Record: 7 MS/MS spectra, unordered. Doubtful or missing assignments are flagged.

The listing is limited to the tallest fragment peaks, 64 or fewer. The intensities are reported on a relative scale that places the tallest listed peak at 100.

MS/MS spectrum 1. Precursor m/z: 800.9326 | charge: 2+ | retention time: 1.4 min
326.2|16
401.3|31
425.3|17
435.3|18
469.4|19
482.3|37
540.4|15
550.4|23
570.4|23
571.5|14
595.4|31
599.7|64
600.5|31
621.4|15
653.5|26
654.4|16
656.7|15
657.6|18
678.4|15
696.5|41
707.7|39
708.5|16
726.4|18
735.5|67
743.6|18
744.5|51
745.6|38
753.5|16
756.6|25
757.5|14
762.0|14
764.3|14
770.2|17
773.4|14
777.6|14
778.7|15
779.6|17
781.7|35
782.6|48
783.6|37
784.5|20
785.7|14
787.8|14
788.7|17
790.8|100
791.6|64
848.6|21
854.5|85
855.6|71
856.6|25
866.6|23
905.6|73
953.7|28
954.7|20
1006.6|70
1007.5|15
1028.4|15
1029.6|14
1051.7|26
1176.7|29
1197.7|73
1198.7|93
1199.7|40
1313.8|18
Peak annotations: 326.2 b3; 425.3 b4; 435.3 y3; 482.3 b5; 550.4 y4; 595.4 b6; 621.4 y5; 678.4 b7-18; 696.5 b7; 735.5 y6; 753.5 b8; 848.6 y7; 866.6 b9; 905.6 y8; 1006.6 y9; 1007.5 y9 13C; 1051.7 b11; 1176.7 y11; 1313.8 b13
Top candidate: [+26.0157]-VAEVGITGLNADFLR
Estimated confidence: 0.85
Other candidates: none
Modifications: an acetaldehyde adduct on the N-terminus | Stretches of unproven order: V1-E3, L14-R15

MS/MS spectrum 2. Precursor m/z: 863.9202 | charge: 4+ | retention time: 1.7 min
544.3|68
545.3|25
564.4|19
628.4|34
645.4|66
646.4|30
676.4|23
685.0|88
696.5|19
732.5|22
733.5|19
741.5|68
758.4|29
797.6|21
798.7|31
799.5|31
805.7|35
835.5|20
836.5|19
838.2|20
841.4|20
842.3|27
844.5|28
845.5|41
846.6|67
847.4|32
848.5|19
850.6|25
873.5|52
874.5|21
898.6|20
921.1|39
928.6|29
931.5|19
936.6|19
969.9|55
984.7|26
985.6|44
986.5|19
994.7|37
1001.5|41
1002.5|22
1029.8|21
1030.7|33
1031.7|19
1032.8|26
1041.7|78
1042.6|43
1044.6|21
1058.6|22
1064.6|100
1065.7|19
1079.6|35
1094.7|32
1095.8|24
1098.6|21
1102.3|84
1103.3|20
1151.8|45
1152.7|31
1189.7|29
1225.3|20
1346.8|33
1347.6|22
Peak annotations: 544.3 y5; 545.3 y5 13C; 564.4 b11^2+; 628.4 b12^2+; 645.4 y6; 646.4 y6 13C; 685.0 b13^2+; 696.5 y12^2+; 741.5 b14^2+; 758.4 y7; 798.7 b15^2+; 841.4 b8; 873.5 y8; 874.5 y8 13C; 921.1 b17^2+; 994.7 b18^2+; 1001.5 y9; 1002.5 y9 13C; 1029.8 b19^2+; 1041.7 y18^2+; 1079.6 y29^3+; 1151.8 b21^2+; 1225.3 b22^2+; 1346.8 b24^2+
Top candidate: DVPGHTSFTNAQLLDIMM[+15.9949]AQDFQDLTGQVIK with an M+3 precursor
Estimated confidence: 0.50
Other candidates: DVPGHTSFTNAQLLDIM[+15.9949]MAQDFQDLTGQVIK with an M+3 precursor, probability 0.35
The peaks do not settle the modification site.

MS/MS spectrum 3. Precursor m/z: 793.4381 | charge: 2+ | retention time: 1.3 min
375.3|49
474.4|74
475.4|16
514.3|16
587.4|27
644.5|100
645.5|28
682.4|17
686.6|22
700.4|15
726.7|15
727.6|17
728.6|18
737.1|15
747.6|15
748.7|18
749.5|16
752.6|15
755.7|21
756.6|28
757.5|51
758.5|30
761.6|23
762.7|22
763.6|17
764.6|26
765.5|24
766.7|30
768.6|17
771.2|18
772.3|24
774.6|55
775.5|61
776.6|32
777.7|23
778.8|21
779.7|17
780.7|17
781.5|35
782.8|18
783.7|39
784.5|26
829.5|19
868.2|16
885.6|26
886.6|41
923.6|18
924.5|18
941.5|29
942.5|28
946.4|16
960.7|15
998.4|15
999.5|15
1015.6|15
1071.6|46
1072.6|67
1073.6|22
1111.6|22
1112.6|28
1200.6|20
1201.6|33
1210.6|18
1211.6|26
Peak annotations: 375.3 y3; 474.4 y4; 475.4 y4 13C; 514.3 b5; 587.4 y5; 644.5 y6; 645.5 y6 13C; 682.4 b7-18; 686.6 y13^2+; 700.4 b7; 737.1 y14^2+; 757.5 y7; 758.5 y7 13C; 829.5 b8; 886.6 y8; 924.5 b9-18; 1015.6 y9; 1072.6 y10; 1073.6 y10 13C; 1112.6 b11; 1201.6 y11; 1211.6 b12
Top candidate: LTGLEGEQ[+0.9840]LGIVSLR
Estimated confidence: 0.99
Other candidates: none
Modifications: deamidation on Q8 | Stretches of unproven order: G3-L4, S13-R15

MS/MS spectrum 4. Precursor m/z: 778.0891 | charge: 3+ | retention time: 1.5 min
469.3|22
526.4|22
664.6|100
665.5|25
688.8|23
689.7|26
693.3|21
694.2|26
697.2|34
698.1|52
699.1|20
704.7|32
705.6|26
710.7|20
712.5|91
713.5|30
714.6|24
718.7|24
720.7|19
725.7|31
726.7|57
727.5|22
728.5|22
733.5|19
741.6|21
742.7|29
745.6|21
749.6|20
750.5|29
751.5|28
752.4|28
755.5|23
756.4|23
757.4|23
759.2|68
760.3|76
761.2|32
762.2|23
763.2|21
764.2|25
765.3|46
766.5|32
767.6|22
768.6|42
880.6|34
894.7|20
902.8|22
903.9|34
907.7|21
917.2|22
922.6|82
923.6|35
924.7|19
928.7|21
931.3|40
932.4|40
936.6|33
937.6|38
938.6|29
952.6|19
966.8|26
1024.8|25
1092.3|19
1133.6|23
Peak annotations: 469.3 b5 or b11^2+; 526.4 b6; 697.2 b15-18^2+; 712.5 y6; 713.5 y6 13C; 745.6 b16-18^2+; 750.5 b9-17; 880.6 b10; 903.9 y17^2+; 922.6 y8; 923.6 y8 13C; 932.4 y18^2+; 937.6 b11; 938.6 b11 13C
Top candidate: AVINAGPGSLGP[+15.9949]VNM[+15.9949]PIPVIIDR
Estimated confidence: 0.30
Other candidates: none

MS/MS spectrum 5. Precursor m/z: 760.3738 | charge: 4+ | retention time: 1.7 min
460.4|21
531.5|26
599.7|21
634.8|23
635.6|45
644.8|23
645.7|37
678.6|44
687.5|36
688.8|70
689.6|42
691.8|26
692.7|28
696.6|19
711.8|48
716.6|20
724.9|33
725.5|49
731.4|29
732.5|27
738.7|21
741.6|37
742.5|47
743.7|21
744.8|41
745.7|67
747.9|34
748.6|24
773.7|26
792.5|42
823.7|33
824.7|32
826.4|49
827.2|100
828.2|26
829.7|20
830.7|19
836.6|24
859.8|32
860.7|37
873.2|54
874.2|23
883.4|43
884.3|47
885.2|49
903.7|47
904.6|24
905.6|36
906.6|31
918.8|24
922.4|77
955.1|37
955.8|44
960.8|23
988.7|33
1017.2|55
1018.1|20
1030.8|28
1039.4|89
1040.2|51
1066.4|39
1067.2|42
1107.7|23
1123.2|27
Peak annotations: 460.4 y4; 531.5 y5; 678.6 y6; 696.6 y13^2+; 731.4 b14^2+; 792.5 y7; 823.7 b16^2+; 873.2 b17^2+; 905.6 y8; 988.7 b19^2+; 1017.2 b20^2+; 1123.2 b22^2+
Top candidate: MPALM[+15.9949]AGHSLGEYSALVC[+57.0215]AGVINFADAVR with an M+2 precursor
Estimated confidence: 0.40
Other candidates: M[+15.9949]PALMAGHSLGEYSALVC[+57.0215]AGVINFADAVR with an M+2 precursor, probability 0.35; MP[+15.9949]ALMAGHSLGEYSALVC[+57.0215]AGVINFADAVR with an M+2 precursor, probability 0.05; MPALMAGH[+15.9949]SLGEYSALVC[+57.0215]AGVINFADAVR with an M+2 precursor, probability 0.05
The peaks do not settle the modification site.

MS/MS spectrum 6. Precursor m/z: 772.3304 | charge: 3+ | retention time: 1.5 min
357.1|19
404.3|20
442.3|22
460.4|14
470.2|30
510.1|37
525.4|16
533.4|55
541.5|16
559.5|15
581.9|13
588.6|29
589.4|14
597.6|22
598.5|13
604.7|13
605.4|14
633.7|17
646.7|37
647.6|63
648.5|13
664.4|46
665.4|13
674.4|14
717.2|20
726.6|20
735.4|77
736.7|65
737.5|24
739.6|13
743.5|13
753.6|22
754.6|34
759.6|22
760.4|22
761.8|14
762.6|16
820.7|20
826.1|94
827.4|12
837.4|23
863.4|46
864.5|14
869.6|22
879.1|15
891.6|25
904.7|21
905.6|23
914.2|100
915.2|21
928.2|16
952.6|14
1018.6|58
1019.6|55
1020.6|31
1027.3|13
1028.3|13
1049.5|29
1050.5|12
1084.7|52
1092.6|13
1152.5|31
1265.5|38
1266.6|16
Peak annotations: 357.1 b3-18; 404.3 y3; 470.2 b4-18; 525.4 y8^2+; 533.4 y4; 581.9 y9^2+; 633.7 b11^2+; 646.7 y10^2+; 664.4 y5; 665.4 y5 13C; 674.4 b6; 726.6 b12^2+; 735.4 y6; 739.6 y12^2+; 826.1 b14^2+; 837.4 b7; 863.4 y7; 864.5 y7 13C; 891.6 b15^2+; 914.2 y15^2+; 1049.5 y8; 1050.5 y8 13C; 1084.7 b18^2+; 1152.5 b10; 1265.5 b11; 1266.6 b11 13C
Top candidate: EMNIADYDAELWQAMEQEK with an M+1 precursor
Estimated confidence: 0.85
Other candidates: none
Modifications: none | Stretches of unproven order: E1-I4, A5-D6, D8-A9, Q17-E18

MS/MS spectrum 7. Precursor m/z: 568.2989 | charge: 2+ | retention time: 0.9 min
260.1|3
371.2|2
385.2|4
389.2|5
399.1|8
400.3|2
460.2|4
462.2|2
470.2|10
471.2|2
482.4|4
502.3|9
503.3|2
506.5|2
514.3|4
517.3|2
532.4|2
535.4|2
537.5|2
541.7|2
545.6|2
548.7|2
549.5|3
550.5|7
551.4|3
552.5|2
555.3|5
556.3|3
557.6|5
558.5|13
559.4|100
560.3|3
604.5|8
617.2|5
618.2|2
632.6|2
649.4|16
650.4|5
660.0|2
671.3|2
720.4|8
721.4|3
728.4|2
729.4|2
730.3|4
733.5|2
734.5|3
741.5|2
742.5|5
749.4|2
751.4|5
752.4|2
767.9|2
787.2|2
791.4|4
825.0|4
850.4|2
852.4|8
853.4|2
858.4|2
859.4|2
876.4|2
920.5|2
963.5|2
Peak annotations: 260.1 y2; 385.2 b4; 389.2 y3; 514.3 b5-18; 559.4 p-18^2+; 604.5 y5; 729.4 b7-18; 730.3 b7-17; 733.5 y6-18; 734.5 y6-17; 751.4 y6; 752.4 y6 13C; 852.4 y7; 853.4 y7 13C; 858.4 b8-18; 859.4 b8-17
Top candidate: [+26.0157]-SGITFSQELK
Estimated confidence: 0.85
Other candidates: QSEAAFLEIK, probability 0.05
The fragments do not clearly separate these candidates.
Modifications: an acetaldehyde adduct on the N-terminus | Stretches of unproven order: S1-I3, S6-Q7, L9-K10

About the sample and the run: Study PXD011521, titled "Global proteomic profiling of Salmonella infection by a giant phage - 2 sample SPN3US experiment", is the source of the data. Enzyme: trypsin. MS used: LTQ Orbitrap Velos. Fragment m/z values are accurate only to about 0.5.